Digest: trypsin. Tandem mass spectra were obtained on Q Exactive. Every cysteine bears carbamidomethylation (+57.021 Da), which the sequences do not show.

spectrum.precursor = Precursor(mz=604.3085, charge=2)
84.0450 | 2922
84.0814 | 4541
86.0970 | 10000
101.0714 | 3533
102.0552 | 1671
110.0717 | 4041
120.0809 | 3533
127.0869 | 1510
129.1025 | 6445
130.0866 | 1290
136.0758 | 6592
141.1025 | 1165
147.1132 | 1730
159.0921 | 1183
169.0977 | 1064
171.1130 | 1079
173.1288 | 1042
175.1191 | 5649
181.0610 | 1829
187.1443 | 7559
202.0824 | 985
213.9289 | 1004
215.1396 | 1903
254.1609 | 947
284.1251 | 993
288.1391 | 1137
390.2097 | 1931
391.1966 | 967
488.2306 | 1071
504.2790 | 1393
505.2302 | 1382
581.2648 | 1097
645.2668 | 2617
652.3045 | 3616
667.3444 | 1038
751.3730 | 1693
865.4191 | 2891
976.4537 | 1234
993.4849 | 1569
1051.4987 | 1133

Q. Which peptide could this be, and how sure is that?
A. TLQNVFDNTR
Assignment confidence: very strong

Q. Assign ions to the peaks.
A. imm. Q-NH3 = 84.0450, imm. L/I = 86.0970, imm. Q = 101.0714, imm. F = 120.0809, y1+ = 175.1191, a2+ = 187.1443, b2+ = 215.1396, y3+ = 390.2097, y8-H2O++ = 488.2306, y5+ = 652.3045, y6+ = 751.3730, y7+ = 865.4191, y8-NH3+ = 976.4537, y8+ = 993.4849
Another precursor seems to contribute: RPDM[Oxidation]ELPADTYLTDR [z=3] - b2+ = 254.1609, y3+ = 391.1966, y4+ = 504.2790, b5+ = 645.2668, y5+ = 667.3444